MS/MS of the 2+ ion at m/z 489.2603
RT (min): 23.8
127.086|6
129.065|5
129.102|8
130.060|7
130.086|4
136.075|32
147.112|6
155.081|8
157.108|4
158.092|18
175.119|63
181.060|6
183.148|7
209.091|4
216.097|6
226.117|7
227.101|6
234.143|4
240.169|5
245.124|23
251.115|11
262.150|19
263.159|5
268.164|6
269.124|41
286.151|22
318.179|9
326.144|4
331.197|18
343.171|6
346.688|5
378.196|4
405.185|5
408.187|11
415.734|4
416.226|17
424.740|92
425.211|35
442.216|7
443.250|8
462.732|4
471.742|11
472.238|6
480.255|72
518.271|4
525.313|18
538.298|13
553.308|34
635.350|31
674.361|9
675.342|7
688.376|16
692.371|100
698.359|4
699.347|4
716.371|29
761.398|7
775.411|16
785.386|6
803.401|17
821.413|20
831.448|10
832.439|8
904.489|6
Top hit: ERGPIYSR (99%)
PTMs: none | Monoisotopic mass: 976.5090 Da | Error: -3.0 ppm | Share of listed intensity explained: 80% | Bonds covered: 7 of 7 | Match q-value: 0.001 | Protein: Uncharacterized protein (AXG93_1823s1020, A0A176VWK6) | Measured neutral mass: 976.506 Da | Stretches of unproven order: none
Marked peaks:
- 127.086: int GP-CO
- 136.075: Y immonium
- 155.081: int GP
- 157.108: y1-H2O
- 158.092: y1-NH3
- 175.119: y1
- 245.124: y2-NH3
- 262.150: y2
- 268.164: int GPI
- 269.124: b2-NH3
- 286.151: b2
- 318.179: y5^2
- 326.144: b3-NH3
- 343.171: b3
- 346.688: y6^2
- 408.187: y3-NH3
- 415.734: y7-H2O^2
- 416.226: y7-NH3^2
- 424.740: y7^2
- 425.211: y3
- 480.255: parent-H2O^2
- 525.313: a5
- 538.298: y4
- 553.308: b5
- 635.350: y5
- 674.361: y6-H2O
- 675.342: y6-NH3
- 688.376: a6
- 692.371: y6
- 698.359: b6-H2O
- 699.347: b6-NH3
- 716.371: b6
- 775.411: a7
- 785.386: b7-H2O
- 803.401: b7
- 831.448: y7-NH3

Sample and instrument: The sample was sourced from Marchantia polymorpha. The proteins had been digested by trypsin. Acquisition: HCD on Orbitrap Exploris 480.